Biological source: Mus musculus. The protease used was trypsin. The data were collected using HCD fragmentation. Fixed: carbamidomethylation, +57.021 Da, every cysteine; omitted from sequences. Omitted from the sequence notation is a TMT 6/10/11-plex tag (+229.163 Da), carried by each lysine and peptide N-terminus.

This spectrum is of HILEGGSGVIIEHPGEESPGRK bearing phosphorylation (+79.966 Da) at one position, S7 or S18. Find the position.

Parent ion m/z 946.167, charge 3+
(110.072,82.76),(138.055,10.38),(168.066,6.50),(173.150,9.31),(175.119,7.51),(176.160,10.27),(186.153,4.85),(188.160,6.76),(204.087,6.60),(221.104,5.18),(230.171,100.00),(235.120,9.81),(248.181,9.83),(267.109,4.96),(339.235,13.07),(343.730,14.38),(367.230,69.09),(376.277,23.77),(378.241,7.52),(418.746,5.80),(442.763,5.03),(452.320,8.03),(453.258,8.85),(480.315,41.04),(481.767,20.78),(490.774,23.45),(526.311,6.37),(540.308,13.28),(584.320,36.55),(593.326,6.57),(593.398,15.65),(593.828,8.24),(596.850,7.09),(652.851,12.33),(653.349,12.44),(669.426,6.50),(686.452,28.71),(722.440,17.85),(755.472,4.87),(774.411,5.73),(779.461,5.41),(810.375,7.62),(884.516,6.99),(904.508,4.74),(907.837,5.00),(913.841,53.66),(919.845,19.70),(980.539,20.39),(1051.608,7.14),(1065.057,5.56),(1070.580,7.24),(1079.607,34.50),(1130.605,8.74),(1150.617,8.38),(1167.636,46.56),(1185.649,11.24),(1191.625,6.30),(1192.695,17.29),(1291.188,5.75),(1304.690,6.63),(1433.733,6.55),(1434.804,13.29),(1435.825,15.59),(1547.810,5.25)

Modified at S18: HILEGGSGVIIEHPGEES[Phospho]PGRK. Evidence: b8^2+ at 490.774, b9 at 1079.607 and b10 at 1192.695. Fits S18. Does not fit S7.

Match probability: 0.99
Peak identities: 110.07 Imm-H; 230.17 intact tag; 235.12 int HP; 267.11 int EH; 339.24 a1; 343.73 y4^2+; 367.23 b1; 376.28 y1; 378.24 y5-98^2+; 418.75 b6^2+; 442.76 y6-98^2+; 452.32 a2; 453.26 b7-18^2+; 480.32 b2; 481.77 b8-18^2+; 490.77 b8^2+; 540.31 b9^2+; 584.32 y9-98^2+; 593.40 b3; 596.85 b10^2+; 652.85 y10-98^2+; 653.35 y10-98^2+ isotope; 669.43 y4-17; 686.45 y4; 722.44 b4; 755.47 y5-98; 779.46 b5; 884.52 y6-98; 980.54 b8; 1051.61 a9; 1070.58 y8-98; 1079.61 b9; 1167.64 y9-98; 1192.70 b10; 1304.69 y10-98; 1433.73 y11-98